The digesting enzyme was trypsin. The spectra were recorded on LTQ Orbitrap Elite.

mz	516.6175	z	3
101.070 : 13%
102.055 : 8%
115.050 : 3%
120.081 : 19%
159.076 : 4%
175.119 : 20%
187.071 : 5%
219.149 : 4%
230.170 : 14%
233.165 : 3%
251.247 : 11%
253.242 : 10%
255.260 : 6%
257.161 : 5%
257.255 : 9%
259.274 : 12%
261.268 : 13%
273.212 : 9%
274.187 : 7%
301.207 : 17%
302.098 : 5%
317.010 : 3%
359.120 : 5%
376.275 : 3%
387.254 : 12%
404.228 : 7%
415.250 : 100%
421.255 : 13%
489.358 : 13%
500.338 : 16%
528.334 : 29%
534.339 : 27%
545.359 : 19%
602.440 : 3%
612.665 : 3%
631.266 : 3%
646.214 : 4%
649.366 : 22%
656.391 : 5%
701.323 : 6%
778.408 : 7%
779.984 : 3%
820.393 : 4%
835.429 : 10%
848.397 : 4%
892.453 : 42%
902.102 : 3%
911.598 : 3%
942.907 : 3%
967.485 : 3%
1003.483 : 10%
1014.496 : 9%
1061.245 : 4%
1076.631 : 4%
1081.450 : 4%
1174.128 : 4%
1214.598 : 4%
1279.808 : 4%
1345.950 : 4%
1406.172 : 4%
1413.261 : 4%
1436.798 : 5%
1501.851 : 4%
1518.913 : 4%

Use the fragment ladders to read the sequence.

Precursor record: m/z 516.6175 | charge 3+ | neutral mass 1546.831 Da.

In the y series, reading runs from the C-terminus and begins at water plus a proton (19.018):
y1 175.119: +156.101 = R
y2 274.187: +99.068 = V
y3 421.255: +147.068 = F
y4 534.339: +113.084 = L/I
y5 649.366: +115.027 = D
y6 778.408: +129.042 = E
y7 835.429: +57.021 = G
y8 892.453: +57.024 = G
Gap between the last y ion and the whole peptide (MH+): 655.38 = an unassigned stretch

The b series is read from the N-terminus and starts from a proton (1.007):
b1 301.207: +300.200 = A with the terminal +229.16
b2 415.250: +114.043 = N
b3 528.334: +113.084 = L/I
b4 656.391: +128.057 = Q
b 1014.496: +358.105 = an unassigned stretch

The peptide in the match is [TMT6plex]-ANLQGGEDLFVR, at 1546.831 Da by calculation. Telling L from I takes more than these masses.

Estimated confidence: near certain, 99%
Annotation:
- y1, 175.119
- y2, 274.187
- y3, 421.255
- y4, 534.339
- y5, 649.366
- y6, 778.408
- y7, 835.429
- y8, 892.453
- b1, 301.207
- b2, 415.250
- b3, 528.334
- b4, 656.391
- b8, 1014.496
- y2-NH3, 257.161
- y3-NH3, 404.228
- y9-NH3, 1003.483
- a1, 273.212
- a2, 387.254
- a3, 500.338
- int. GG, 115.050
- int. GE-CO, 159.076
- int. GE, 187.071
- int. GED, 302.098
- int. GGED, 359.120
- immonium Q, 101.070
- immonium E, 102.055
- immonium F, 120.081
- whole tag, 230.170